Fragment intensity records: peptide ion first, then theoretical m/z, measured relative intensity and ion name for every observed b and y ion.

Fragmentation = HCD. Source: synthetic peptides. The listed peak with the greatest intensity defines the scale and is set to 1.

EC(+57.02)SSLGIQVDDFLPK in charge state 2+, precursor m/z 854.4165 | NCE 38
147.113, int 0.15 [y1]
244.166, int 1.00 [y2]
290.081, int 0.25 [b2]
357.250, int 0.16 [y3]
377.113, int 0.05 [b3]
464.145, int 0.01 [b4]
504.318, int 0.14 [y4]
634.250, int 0.01 [b6]
734.372, int 0.10 [y6]
833.440, int 0.11 [y7]
961.499, int 0.10 [y8]
1074.583, int 0.05 [y9]
1131.604, int 0.17 [y10]
1244.688, int 0.03 [y11]
1331.721, int 0.01 [y12]
1418.753, int 0.01 [y13]

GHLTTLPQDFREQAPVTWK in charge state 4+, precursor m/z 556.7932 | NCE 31
147.113, int 0.19 [y1]
195.088, int 0.17 [b2]
308.172, int 0.17 [b3]
315.684, int 0.07 [y5^2]
333.192, int 0.17 [y2]
409.219, int 0.08 [b4]
434.240, int 0.14 [y3]
508.592, int 0.03 [b13^3]
510.267, int 0.32 [b5]
532.271, int 0.02 [b14^3]
533.308, int 0.03 [y4]
534.607, int 1.00 [y13^3]
623.351, int 0.39 [b6]
630.361, int 0.30 [y5]
631.338, int 0.37 [y10^2]
688.852, int 0.48 [y11^2]
698.354, int 0.03 [b12^2]
701.398, int 0.03 [y6]
720.404, int 0.05 [b7]
752.881, int 0.45 [y12^2]
762.384, int 0.44 [b13^2]
797.902, int 0.02 [b14^2]
801.407, int 0.84 [y13^2]
846.429, int 0.02 [b15^2]

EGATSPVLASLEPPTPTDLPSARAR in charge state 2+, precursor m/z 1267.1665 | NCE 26
175.119, int 0.06 [y1]
246.156, int 0.05 [y2]
657.379, int 0.07 [y6]
689.875, int 0.10 [y13^2]
770.463, int 1.00 [y7]
826.430, int 0.04 [b9]
885.490, int 0.03 [y8]
1026.547, int 0.04 [b11]
1044.576, int 0.06 [y20^2]
1088.092, int 0.03 [y21^2]
1155.589, int 0.37 [b12]
1202.645, int 0.16 [y24^2]
1252.642, int 0.07 [b13]
1378.744, int 0.49 [y13]
1763.870, int 0.16 [b18]